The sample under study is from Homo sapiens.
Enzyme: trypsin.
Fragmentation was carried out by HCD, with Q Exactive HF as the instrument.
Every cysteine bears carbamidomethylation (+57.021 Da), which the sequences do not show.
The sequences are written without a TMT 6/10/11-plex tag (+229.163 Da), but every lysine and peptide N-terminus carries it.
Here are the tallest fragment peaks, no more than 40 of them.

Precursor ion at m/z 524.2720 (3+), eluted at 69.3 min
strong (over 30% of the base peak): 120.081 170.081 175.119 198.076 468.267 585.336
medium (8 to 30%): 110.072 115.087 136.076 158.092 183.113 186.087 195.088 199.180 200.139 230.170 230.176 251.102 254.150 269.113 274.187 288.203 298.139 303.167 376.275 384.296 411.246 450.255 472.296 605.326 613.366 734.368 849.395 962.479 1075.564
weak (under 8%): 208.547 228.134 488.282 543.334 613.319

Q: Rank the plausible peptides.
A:
* YGYTEDPLEVR | secure

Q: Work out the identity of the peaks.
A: 136.076 = imm Y, 158.092 = y1-17, 175.119 = y1, 230.170 = whole tag, 274.187 = y2, 450.255 = b2, 613.319 = b3, 613.366 = y5

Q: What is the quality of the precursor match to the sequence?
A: We calculate m/z 524.2699, so the error is +4.1 ppm.